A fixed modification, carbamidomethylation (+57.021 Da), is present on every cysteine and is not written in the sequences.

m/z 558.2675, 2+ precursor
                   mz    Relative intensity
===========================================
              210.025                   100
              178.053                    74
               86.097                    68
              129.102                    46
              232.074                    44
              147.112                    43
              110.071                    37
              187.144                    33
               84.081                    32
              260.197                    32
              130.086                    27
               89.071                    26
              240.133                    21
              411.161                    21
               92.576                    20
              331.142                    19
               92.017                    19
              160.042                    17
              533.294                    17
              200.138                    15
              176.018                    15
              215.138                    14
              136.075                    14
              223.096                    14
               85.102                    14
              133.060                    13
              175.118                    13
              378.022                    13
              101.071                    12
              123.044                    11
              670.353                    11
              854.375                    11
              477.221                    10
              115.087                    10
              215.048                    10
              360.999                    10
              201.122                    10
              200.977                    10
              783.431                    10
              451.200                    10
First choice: unassigned
Measured neutral mass: 1114.520 Da

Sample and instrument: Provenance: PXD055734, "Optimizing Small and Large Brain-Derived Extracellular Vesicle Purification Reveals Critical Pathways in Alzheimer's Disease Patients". The sample was taken from Homo sapiens. Sample conditions: material: brain-derived extracellular vesicles (prefrontal cortex, post-mortem); clinical group: Alzheimer's disease; extract: enriched-small extracellular vesicles; brain dissociation enzyme: collagenase. The sample was digested using trypsin. Spectra were recorded on Q Exactive using HCD fragmentation.